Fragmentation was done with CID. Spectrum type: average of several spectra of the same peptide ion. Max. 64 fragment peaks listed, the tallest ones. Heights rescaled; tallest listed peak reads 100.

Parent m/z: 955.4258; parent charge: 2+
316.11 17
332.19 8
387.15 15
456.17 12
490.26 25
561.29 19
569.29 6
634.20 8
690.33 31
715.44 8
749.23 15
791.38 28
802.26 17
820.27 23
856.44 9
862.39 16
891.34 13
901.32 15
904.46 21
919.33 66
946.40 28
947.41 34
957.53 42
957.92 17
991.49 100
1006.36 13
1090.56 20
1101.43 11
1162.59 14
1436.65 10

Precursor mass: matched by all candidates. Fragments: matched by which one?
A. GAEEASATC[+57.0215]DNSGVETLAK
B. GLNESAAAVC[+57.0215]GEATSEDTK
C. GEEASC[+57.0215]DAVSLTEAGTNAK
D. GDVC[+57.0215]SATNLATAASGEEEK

C: GEEASC[+57.0215]DAVSLTEAGTNAK.

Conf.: high, 99%
Assignments: y3 = 332.19, y5 = 490.26, y6 = 561.29, y7 = 690.33, y8 = 791.38, y9 = 904.46, y10 = 991.49, y11 = 1090.56, y14 = 1436.65, y17^2+ = 862.39, b3 = 316.11, b4 = 387.15, b6 = 634.20, b7 = 749.23, b8 = 820.27, b9 = 919.33, b10 = 1006.36, b5-H2O = 456.17, b8-H2O = 802.26, b9-H2O = 901.32, b11-H2O = 1101.43, a9 = 891.34, prec-H2O^2+ = 946.40